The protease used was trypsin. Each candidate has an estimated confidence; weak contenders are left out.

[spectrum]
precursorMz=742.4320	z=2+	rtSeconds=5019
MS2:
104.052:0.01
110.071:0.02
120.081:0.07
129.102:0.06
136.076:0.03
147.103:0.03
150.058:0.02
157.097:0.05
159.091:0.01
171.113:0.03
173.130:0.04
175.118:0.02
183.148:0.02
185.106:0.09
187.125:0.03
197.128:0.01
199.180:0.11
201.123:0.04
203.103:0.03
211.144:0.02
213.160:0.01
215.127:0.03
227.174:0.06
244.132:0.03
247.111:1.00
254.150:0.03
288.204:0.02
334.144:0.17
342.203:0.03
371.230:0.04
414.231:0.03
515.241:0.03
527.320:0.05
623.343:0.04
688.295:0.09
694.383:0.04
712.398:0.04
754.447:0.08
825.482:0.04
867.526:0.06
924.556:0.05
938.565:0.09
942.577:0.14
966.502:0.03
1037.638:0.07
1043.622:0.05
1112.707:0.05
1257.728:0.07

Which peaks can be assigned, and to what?
M immonium 104.052
int GV-CO 129.102
y1 150.058
int GV 157.097
int GL 171.113
int IS-CO 173.130
a2 199.180
int IS 201.123
int VL 213.160
b2 227.174
y2 247.111
y3 334.144
b4 371.230
y7-H2O 712.398
b9 754.447
b10 867.526
b11 938.565
b12 1037.638

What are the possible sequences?
IISGLGVGGIAVLSPM
P(correct): 99%
Next best: none